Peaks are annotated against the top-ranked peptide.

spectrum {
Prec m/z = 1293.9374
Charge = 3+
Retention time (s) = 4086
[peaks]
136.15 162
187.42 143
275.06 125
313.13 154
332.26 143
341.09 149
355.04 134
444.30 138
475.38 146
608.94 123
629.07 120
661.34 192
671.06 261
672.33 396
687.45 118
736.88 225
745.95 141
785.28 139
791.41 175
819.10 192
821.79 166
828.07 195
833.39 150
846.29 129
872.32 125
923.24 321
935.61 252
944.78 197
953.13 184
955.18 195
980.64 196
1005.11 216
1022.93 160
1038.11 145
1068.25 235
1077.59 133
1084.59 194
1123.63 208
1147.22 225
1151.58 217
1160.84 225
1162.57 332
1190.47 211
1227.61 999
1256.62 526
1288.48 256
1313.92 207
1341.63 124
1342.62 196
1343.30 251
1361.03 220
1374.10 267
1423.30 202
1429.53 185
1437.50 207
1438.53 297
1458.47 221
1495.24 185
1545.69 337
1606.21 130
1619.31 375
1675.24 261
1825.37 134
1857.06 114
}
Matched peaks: 661.34 = y6 | 1341.63 = y12 | 1374.10 = y24 2+ | 1438.53 = y25 2+ +E | 791.41 = b7 | 821.79 = b14 2+ | 1857.06 = b16 +SQ | 1437.50 = b25 2+ | 1675.24 = y29-H2O 2+ | 1227.61 = y32 3+ or y11-NH3 | 1256.62 = y33 3+ or y22-H2O 2+ | 1545.69 = y14 or b27 2+ | 136.15 = immonium Y
Possible peptides:
#1 ISPSQMFTLETDKYSQFDESGFPTHDTEGKELSK, probability 0.90
Modified residues: none; Molecular formula: C170H255N41O61S; Calculated mass: 3878.7833 Da; Mass error: +1.8 ppm; Share of listed intensity explained: 28%; Bond coverage: 8 of 33; Stretches of unproven order: I1-F7, T8-L9, T11-Y14, S15-Q16, F17-F22, P23-H25, D26-E28, G29-K34

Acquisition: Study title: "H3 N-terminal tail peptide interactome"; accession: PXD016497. The sample was obtained from Xenopus laevis. Streptavidin beads carrying biotinylated H3.3 tail peptides incubated with interphase or mitotic egg extracts, washed, on-bead trypsin/LysC digestion, C18 StageTip desalting; RSLCnano nanoLC coupled to an Orbitrap Fusion Tribrid; Sequest HF search (Proteome Discoverer). Proteins were digested with trypsin. How were the ions fragmented? By HCD. Fragments were measured at unit resolution, so match them within 0.5 m/z.